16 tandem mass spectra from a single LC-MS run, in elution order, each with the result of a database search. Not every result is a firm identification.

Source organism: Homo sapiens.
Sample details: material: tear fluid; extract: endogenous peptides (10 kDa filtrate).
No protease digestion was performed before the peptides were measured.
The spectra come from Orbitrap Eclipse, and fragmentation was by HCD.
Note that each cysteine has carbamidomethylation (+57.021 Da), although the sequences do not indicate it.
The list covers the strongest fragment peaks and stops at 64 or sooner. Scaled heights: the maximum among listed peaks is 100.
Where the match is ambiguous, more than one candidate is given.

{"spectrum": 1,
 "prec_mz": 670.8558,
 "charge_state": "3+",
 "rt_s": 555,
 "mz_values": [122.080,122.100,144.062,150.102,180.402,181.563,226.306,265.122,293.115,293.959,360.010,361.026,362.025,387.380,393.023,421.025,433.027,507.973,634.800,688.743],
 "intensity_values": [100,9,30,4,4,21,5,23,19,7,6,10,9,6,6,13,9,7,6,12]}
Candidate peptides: no reliable match

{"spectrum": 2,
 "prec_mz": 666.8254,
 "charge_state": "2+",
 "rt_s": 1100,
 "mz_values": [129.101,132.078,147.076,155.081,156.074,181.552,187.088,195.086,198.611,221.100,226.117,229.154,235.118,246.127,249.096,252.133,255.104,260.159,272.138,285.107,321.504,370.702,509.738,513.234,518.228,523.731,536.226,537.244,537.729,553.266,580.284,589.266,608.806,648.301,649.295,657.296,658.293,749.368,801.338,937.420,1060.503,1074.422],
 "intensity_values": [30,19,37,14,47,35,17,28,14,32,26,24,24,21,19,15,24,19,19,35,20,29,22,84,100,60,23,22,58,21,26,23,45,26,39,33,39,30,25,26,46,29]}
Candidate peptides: no peptide assigned

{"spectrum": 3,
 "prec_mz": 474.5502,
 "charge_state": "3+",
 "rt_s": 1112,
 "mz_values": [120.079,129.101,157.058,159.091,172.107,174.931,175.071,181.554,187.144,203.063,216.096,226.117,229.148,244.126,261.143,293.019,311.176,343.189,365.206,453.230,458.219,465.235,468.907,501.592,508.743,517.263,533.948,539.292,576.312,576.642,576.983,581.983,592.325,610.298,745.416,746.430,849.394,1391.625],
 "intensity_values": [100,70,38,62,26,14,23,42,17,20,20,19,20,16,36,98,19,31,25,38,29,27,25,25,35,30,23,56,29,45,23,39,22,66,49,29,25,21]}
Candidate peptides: no confident match

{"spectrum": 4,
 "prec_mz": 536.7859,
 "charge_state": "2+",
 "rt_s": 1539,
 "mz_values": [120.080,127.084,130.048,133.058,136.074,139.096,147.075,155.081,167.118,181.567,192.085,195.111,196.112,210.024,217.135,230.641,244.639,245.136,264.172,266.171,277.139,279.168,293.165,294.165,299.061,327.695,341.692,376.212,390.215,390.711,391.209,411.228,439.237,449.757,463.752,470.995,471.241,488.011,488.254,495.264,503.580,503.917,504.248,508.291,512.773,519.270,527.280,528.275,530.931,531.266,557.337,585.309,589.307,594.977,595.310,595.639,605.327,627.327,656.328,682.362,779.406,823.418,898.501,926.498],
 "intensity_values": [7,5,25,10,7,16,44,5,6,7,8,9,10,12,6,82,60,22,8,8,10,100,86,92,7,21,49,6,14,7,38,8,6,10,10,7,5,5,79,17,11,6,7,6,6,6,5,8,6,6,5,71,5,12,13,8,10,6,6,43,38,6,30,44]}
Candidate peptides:
  RHPPPPPFQ (fairly confident, 95%)
Assigned peaks:
| m/z | ion |
|---|---|
| 147.075 | y1 |
| 488.254 | y4 |
| 585.309 | y5 |
| 682.362 | y6 |
| 779.406 | y7 |
| 294.165 | b2 |
| 244.639 | b4^2 |
| 293.165 | b5^2 |
| 341.692 | b6^2 |
| 390.215 | b7^2 |
| 926.498 | b8 |
| 463.752 | b8^2 |
| 130.048 | y1-NH3 |
| 277.139 | b2-NH3 |
| 471.241 | b4-NH3 |
| 266.171 | a2 |
| 898.501 | a8 |
| 528.275 | parent-NH3^2 |
| 167.118 | internal PP-CO |
| 195.111 | internal PP |
| 120.080 | imm. F |

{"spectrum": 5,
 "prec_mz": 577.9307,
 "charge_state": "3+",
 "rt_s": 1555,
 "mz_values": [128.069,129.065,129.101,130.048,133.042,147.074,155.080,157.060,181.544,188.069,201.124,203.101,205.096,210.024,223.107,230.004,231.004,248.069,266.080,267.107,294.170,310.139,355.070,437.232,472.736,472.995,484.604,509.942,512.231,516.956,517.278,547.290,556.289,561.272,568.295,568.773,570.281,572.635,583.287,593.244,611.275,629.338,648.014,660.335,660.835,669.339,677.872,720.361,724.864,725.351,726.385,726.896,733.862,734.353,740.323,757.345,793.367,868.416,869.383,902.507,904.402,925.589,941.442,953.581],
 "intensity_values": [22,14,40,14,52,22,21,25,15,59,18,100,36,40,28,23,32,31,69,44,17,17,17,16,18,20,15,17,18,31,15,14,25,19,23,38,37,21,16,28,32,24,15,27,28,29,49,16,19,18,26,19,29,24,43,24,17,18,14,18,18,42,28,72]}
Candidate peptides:
  HEGSTVEKTVAPTECS (fairly confident, 90%)
Assigned peaks:
| m/z | ion |
|---|---|
| 266.080 | y2 |
| 561.272 | y10^2 |
| 267.107 | b2 |
| 611.275 | b6 |
| 740.323 | b7 |
| 868.416 | b8 |
| 570.281 | b11^2 |
| 669.339 | b13^2 |
| 733.862 | b14^2 |
| 248.069 | y2-H2O |
| 660.335 | b13-H2O^2 |
| 660.835 | b13-NH3^2 |
| 724.864 | b14-H2O^2 |
| 725.351 | b14-NH3^2 |
| 583.287 | a6 |
| 133.042 | imm. C(cam) |

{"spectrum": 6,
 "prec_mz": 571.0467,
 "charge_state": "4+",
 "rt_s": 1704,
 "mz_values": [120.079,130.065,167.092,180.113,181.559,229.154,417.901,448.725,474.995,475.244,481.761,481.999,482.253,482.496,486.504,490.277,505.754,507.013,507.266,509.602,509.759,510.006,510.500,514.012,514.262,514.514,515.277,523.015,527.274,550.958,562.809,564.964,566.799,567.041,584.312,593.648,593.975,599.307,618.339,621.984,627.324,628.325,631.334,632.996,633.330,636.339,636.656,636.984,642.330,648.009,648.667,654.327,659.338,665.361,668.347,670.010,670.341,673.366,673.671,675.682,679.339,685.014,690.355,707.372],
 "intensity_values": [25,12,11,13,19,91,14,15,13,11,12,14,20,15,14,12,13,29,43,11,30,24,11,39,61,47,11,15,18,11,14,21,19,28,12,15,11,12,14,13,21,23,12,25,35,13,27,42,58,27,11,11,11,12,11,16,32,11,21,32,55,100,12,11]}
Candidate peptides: no confident match

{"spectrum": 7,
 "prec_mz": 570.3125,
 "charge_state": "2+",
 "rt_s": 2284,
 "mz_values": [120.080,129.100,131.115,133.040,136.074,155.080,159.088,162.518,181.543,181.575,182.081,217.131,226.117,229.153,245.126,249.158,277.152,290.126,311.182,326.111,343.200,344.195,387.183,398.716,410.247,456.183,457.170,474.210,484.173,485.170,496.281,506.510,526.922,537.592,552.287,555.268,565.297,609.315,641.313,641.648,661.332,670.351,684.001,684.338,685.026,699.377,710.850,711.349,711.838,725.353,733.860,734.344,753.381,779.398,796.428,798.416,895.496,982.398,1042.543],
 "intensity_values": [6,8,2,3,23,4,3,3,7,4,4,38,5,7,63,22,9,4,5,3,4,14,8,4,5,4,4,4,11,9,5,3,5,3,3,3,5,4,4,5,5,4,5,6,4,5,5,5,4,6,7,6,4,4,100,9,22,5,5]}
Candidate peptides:
  PFVPGRVPPSS (leaning, 80%)
Assigned peaks:
| m/z | ion |
|---|---|
| 387.183 | y4 |
| 699.377 | y7 |
| 796.428 | y8 |
| 398.716 | y8^2 |
| 895.496 | y9 |
| 245.126 | b2 |
| 344.195 | b3 |
| 779.398 | y8-NH3 |
| 217.131 | a2 |
| 155.080 | internal PG |
| 311.182 | internal PGR |
| 410.247 | internal VPGR |
| 120.080 | imm. F |

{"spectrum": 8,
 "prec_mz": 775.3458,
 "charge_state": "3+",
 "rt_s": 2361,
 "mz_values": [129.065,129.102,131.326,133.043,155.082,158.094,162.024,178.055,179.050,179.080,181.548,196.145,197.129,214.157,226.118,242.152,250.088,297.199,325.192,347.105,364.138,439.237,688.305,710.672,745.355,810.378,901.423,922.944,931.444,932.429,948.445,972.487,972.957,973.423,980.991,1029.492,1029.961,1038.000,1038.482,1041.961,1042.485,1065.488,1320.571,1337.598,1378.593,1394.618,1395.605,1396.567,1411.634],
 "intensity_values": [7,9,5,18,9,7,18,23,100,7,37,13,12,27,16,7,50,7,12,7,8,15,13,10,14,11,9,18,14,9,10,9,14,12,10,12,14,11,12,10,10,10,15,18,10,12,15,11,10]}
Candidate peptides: no confident match

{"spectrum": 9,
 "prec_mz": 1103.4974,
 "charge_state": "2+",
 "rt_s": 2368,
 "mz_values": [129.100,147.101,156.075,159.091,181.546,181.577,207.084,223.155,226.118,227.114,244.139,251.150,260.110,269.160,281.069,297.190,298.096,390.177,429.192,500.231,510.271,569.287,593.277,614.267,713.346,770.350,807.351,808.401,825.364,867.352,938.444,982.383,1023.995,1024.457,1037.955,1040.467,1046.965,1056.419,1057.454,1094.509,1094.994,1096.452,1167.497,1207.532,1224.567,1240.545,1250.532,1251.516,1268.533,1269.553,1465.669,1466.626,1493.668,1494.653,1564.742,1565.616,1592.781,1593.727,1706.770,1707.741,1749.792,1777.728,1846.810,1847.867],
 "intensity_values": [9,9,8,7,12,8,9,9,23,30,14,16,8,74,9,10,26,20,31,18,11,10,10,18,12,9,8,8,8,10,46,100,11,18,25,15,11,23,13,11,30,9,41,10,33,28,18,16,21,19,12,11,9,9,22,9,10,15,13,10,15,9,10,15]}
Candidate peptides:
  SRYWCNDGKTPGAVNACHL (confident, 99%)
Assigned peaks:
| m/z | ion |
|---|---|
| 269.160 | y2 |
| 429.192 | y3 |
| 500.231 | y4 |
| 614.267 | y5 |
| 713.346 | y6 |
| 938.444 | y9 |
| 807.351 | y15^2 |
| 244.139 | b2 |
| 593.277 | b4 |
| 867.352 | b6 |
| 982.383 | b7 |
| 1167.497 | b9 |
| 1268.533 | b10 |
| 1493.668 | b13 |
| 1706.770 | b15 |
| 1037.955 | b18^2 |
| 251.150 | y2-H2O |
| 227.114 | b2-NH3 |
| 390.177 | b3-NH3 |
| 1250.532 | b10-H2O |
| 1251.516 | b10-NH3 |
| 1240.545 | a10 |
| 1465.669 | a13 |
| 1094.509 | parent-H2O^2 |
| 1094.994 | parent-NH3^2 |
| 226.118 | internal PGA |
| 298.096 | internal CH |
| 159.091 | imm. W |

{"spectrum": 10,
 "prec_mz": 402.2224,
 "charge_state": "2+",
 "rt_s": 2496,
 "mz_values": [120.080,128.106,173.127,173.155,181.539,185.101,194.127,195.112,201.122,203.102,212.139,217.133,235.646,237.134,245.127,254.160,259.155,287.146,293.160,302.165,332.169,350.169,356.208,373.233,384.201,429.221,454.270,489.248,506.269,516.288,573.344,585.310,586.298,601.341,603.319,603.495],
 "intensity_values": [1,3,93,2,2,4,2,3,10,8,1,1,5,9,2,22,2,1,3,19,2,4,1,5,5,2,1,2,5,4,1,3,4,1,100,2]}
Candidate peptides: unidentified

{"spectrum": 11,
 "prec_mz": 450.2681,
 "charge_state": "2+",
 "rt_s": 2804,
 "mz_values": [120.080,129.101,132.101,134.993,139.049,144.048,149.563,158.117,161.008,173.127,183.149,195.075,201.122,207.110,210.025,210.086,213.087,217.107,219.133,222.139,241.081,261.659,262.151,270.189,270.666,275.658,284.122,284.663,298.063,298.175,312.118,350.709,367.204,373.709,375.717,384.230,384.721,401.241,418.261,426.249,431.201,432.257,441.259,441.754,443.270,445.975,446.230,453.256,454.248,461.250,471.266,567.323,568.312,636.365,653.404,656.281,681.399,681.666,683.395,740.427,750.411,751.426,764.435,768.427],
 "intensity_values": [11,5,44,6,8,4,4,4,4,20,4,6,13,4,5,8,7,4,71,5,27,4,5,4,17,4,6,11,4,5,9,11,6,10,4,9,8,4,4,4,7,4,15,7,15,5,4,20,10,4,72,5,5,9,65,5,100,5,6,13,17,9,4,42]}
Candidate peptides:
  RLNSPLSL (fairly confident, 90%)
Assigned peaks:
| m/z | ion |
|---|---|
| 132.101 | y1 |
| 219.133 | y2 |
| 270.189 | b2 |
| 384.230 | b3 |
| 471.266 | b4 |
| 568.312 | b5 |
| 284.663 | b5^2 |
| 681.399 | b6 |
| 768.427 | b7 |
| 384.721 | b7^2 |
| 201.122 | y2-H2O |
| 367.204 | b3-NH3 |
| 453.256 | b4-H2O |
| 454.248 | b4-NH3 |
| 275.658 | b5-H2O^2 |
| 750.411 | b7-H2O |
| 375.717 | b7-H2O^2 |
| 443.270 | a4 |
| 653.404 | a6 |
| 441.259 | parent-H2O^2 |
| 441.754 | parent-NH3^2 |
| 298.175 | internal SPL |

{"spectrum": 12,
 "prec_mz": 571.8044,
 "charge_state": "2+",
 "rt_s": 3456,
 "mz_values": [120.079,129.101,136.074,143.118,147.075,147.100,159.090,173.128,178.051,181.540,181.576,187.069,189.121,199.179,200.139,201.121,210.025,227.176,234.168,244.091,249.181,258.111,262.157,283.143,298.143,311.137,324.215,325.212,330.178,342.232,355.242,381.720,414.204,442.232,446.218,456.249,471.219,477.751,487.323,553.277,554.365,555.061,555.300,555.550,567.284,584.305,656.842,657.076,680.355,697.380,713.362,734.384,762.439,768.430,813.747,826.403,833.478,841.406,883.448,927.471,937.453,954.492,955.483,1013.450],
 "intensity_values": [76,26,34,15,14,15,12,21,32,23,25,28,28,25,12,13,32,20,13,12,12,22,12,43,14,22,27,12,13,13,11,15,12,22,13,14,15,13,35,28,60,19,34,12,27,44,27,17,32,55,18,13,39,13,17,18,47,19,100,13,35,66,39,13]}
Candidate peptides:
  LLQDNIADAVA (fairly confident, 90%)
Assigned peaks:
| m/z | ion |
|---|---|
| 189.121 | y2 |
| 446.218 | y5 |
| 227.176 | b2 |
| 584.305 | b5 |
| 697.380 | b6 |
| 768.430 | b7 |
| 883.448 | b8 |
| 954.492 | b9 |
| 567.284 | b5-NH3 |
| 680.355 | b6-NH3 |
| 937.453 | b9-NH3 |
| 199.179 | a2 |
| 471.219 | internal LQDN |

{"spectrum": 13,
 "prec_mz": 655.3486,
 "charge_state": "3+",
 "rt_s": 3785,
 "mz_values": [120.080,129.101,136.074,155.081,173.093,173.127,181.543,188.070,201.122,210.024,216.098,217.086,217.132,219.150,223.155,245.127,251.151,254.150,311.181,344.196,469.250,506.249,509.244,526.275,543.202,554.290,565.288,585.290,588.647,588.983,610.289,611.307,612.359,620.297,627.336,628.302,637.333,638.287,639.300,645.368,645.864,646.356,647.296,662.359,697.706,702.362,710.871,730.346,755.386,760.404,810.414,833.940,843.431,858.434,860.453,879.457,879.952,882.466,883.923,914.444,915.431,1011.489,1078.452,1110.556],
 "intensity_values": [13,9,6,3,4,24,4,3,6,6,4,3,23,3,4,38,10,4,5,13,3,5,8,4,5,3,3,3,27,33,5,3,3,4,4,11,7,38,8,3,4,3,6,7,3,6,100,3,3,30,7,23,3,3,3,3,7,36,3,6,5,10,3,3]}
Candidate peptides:
  SLPFVPGRVPPSSFSRFS (fairly confident, 90%)
Assigned peaks:
| m/z | ion |
|---|---|
| 730.346 | y6 |
| 914.444 | y8 |
| 1011.489 | y9 |
| 506.249 | y9^2 |
| 1110.556 | y10 |
| 710.871 | y13^2 |
| 760.404 | y14^2 |
| 833.940 | y15^2 |
| 882.466 | y16^2 |
| 588.647 | y16^3 |
| 201.122 | b2 |
| 702.362 | y13-NH3^2 |
| 173.127 | a2 |
| 155.081 | internal PG |
| 217.132 | internal PF-CO |
| 245.127 | internal PF |
| 254.150 | internal VPG |
| 311.181 | internal PGR |
| 344.196 | internal PFV |
| 120.080 | imm. F |
| 588.983 | y16^3 isotope |

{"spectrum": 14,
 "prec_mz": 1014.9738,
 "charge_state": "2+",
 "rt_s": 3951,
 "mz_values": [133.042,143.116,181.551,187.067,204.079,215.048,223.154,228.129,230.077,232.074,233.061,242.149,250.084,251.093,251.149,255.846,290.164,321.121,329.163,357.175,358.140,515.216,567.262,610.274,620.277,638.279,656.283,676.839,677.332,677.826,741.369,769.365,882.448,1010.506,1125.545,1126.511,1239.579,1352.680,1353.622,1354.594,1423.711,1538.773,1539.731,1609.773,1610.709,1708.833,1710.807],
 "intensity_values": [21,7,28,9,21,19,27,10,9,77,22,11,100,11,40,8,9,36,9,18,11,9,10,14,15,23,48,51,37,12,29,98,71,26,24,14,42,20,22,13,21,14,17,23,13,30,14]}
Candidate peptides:
  HLSCSALLQDNIADAVACA (confident, 99%)
Assigned peaks:
| m/z | ion |
|---|---|
| 250.084 | y2 |
| 321.121 | y3 |
| 251.149 | b2 |
| 656.283 | b6 |
| 769.365 | b7 |
| 882.448 | b8 |
| 1010.506 | b9 |
| 1125.545 | b10 |
| 1239.579 | b11 |
| 1352.680 | b12 |
| 676.839 | b12^2 |
| 1423.711 | b13 |
| 1609.773 | b15 |
| 1708.833 | b16 |
| 232.074 | y2-H2O |
| 638.279 | b6-H2O |
| 223.154 | a2 |
| 741.369 | a7 |
| 230.077 | internal DN |
| 242.149 | internal LQ |
| 357.175 | internal LQD |
| 133.042 | imm. C(cam) |

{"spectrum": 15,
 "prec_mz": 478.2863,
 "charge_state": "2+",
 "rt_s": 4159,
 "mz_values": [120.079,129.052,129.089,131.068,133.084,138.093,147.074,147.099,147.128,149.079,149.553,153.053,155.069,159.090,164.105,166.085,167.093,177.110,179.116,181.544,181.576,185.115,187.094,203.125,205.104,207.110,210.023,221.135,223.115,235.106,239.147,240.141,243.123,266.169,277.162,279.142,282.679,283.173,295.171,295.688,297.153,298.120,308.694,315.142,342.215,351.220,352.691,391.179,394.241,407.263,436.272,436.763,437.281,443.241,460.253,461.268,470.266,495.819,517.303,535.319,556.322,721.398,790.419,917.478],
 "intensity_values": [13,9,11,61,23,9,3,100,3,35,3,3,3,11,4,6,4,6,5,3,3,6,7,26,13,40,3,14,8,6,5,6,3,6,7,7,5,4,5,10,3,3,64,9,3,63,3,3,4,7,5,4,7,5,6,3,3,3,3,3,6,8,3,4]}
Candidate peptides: unknown

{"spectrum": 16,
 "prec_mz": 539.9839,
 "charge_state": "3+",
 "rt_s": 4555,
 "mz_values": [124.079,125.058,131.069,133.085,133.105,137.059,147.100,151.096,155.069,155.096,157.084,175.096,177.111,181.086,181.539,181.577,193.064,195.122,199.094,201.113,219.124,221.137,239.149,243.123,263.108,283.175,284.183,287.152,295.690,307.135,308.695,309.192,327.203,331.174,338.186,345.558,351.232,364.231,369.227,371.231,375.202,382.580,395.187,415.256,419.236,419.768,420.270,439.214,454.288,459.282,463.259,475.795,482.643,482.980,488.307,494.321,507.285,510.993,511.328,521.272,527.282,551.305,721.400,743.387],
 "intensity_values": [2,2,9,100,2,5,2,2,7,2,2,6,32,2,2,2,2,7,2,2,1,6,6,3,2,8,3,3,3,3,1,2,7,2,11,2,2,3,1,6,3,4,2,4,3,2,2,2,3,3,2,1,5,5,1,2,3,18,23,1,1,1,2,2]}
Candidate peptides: not identified